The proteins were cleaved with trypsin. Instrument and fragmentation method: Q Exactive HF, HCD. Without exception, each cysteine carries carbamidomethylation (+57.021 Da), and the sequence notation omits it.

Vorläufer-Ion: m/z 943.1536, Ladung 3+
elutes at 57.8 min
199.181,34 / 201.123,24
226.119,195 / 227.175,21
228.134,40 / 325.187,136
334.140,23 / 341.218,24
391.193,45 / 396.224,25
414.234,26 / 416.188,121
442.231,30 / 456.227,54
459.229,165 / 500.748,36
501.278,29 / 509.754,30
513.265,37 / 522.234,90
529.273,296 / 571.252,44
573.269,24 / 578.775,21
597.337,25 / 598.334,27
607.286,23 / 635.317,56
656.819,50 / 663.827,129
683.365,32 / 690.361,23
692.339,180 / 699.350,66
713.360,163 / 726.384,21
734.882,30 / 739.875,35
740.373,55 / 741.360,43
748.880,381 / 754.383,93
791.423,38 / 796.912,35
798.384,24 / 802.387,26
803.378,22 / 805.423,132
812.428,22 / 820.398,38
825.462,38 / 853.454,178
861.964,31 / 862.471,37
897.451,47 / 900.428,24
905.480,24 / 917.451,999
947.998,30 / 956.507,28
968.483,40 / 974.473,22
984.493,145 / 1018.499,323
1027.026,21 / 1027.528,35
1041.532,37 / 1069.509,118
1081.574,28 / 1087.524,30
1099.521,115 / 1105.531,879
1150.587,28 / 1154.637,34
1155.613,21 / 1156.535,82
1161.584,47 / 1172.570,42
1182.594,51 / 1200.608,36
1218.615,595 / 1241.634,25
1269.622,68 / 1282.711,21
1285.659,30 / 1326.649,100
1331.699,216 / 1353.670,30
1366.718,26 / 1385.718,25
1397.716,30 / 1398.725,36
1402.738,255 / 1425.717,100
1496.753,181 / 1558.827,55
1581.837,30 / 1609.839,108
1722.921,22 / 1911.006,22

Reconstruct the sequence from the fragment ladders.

The precursor sits at m/z 943.1536 with charge 3+, so the neutral mass is 2826.439 Da.

y ladder, read from the C-terminal end, beginning with water plus a proton (19.018):
y? 391.193: +372.175 = tentatively W + W
y? 522.234: +131.041 = M
y? 635.317: +113.083 = L/I
y? 692.339: +57.022 = G
y? 820.398: +128.059 = Q
y? 917.451: +97.053 = P
y? 1018.499: +101.048 = T
y? 1105.531: +87.032 = S
y? 1218.615: +113.084 = L/I
y? 1331.699: +113.084 = L/I
y? 1402.738: +71.039 = A
y? 1558.827: +156.089 = a gap that fits R, or G + V (order open)
Between the last y ion and the whole peptide (MH+): 1268.62 = unidentified residues

Reading from the N-terminal end, the b series starts at a proton (1.007):
b? 416.188: +415.181 = unidentified residues
b? 529.273: +113.085 = L/I
b? 754.383: +225.110 = a gap that fits P + Q (order open)
b? 853.454: +99.071 = V
b? 984.493: +131.039 = M
b? 1099.521: +115.028 = tentatively D
b? 1156.535: +57.014 = G
b? 1269.622: +113.087 = L/I
b? 1326.649: +57.027 = G
b? 1425.717: +99.068 = V
b? 1496.753: +71.036 = A
b? 1609.839: +113.086 = L/I
b? 1722.921: +113.082 = L/I
b? 1911.006: +188.085 = a gap that fits S + T (order open)

These steps get as far as <415.181>L<225.110>VM<115.028>GLGVALLSTPQGLM<372.175>, leaving the gaps open. L is written for L/I.

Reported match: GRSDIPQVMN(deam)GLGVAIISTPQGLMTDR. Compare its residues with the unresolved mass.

The gap of 415.181 is GRSD, calculated 415.182.
The gap of 225.110 is PQ, calculated 225.111.
The gap of 115.028 is N(deam), calculated 115.027.
The gap of 372.175 is TDR, calculated 372.176.
The peptide's calculated mass is 2826.437 Da.

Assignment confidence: 0.99
Peak annotations: 199.181: internal II-CO, 201.123: internal IS, 226.119: internal PQ, 227.175: internal II, 228.134: internal QV, 325.187: internal PQV, 341.218: internal LGVA, 391.193: y3, 396.224: internal PQGL, 416.188: b4, 456.227: internal PQVM, 459.229: y8^2+, 500.748: y9-H2O^2+, 501.278: a5, 509.754: y9^2+, 522.234: y4, 529.273: b5, 571.252: internal PQVMN(deam), 578.775: b11^2+, 635.317: y5, 663.827: b13^2+, 692.339: y6, 713.360: b14^2+, 739.875: b15-H2O^2+, 740.373: b15-NH3^2+, 748.880: b15^2+, 754.383: b7, 796.912: b16-NH3^2+, 802.387: y7-H2O, 803.378: y7-NH3, 805.423: b16^2+, 820.398: y7, 825.462: a8, 853.454: b8, 861.964: b17^2+, 862.471: b17^2+ 13C, 900.428: y8-NH3, 905.480: b18^2+, 917.451: y8, 984.493: b9, 1018.499: y9, 1087.524: y10-H2O, 1099.521: b10, 1105.531: y10, 1156.535: b11, 1200.608: y11-H2O, 1218.615: y11, 1241.634: a12, 1269.622: b12, 1326.649: b13, 1331.699: y12, 1385.718: y26^2+, 1397.716: a14, 1398.725: a14 13C, 1402.738: y13, 1425.717: b14, 1496.753: b15, 1558.827: y15, 1581.837: a16, 1609.839: b16, 1722.921: b17, 1911.006: b19